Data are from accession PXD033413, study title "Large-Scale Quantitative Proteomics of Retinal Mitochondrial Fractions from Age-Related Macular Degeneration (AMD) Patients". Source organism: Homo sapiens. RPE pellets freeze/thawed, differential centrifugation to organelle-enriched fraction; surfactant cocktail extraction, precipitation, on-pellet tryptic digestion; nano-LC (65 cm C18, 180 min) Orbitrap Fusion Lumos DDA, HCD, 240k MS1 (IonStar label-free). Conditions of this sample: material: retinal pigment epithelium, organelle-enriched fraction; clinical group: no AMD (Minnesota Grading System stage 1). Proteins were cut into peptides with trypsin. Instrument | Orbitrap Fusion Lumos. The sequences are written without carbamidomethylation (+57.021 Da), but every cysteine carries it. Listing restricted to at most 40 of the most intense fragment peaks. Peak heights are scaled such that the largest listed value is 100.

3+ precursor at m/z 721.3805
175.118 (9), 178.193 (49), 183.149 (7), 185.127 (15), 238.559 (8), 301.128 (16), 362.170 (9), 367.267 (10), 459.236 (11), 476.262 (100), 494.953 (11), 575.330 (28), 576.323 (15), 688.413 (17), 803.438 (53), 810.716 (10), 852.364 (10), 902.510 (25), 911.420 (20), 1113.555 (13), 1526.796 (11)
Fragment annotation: y1 +R (175.118), y4 +PGF (476.262), y5 +V (575.330), y6 +L (688.413), y7 +D (803.438), y8 +V (902.510), b2 +LA (185.127), b11 (1113.555), y4-NH3 (459.236), int. FVD (362.170)
Best match: LAPILCDGTATFVDLVPGFR (very likely)
Modifications: only the fixed ones | Calculated monoisotopic mass: 2161.1242 Da | Precursor mass error: -2.1 ppm | Backbone bonds with an ion: 8 of 19 | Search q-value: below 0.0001 | Organism: Homo sapiens | Observed mass: 2161.120 Da | Residues the ladder does not order: L1-A2, P3-T11, P17-F19